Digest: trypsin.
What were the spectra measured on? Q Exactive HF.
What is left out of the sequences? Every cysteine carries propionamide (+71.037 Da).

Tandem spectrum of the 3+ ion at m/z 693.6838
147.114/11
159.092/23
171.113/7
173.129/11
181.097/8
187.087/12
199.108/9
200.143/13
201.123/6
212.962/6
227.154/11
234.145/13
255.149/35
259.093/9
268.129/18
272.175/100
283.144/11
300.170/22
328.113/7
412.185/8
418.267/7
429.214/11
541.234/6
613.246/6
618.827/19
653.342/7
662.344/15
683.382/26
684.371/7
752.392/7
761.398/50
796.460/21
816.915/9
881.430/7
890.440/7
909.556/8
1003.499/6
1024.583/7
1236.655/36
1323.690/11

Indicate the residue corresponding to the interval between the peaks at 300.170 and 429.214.
The gap amounts to 129.044; the matching residue is glutamate (E) at residue mass 129.043.

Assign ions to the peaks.
147.11  y1
234.15  y2
418.27  y4
683.38  y7
796.46  y8
909.56  y9
1024.58  y10
1236.66  y12
618.83  y12++
1323.69  y13
662.34  y13++
761.40  y15++
890.44  y17++
300.17  b2
429.21  b3
201.12  y4-NH3++
653.34  y13-H2O++
752.39  y15-H2O++
816.92  y16-H2O++
881.43  y17-H2O++
272.18  a2
171.11  internal-LG
181.10  internal-PT-H2O
199.11  internal-PT
259.09  internal-EE
328.11  internal-PDD
613.25  internal-PTSPDD
159.09  immonium W

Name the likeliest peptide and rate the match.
{"WIEEPTSPDDILGHAAISK": "confident, 99%"}

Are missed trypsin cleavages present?
None present.

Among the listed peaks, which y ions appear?
y1, y2, y4, y7, y8, y9, y10, y12, y13, y15 and y17.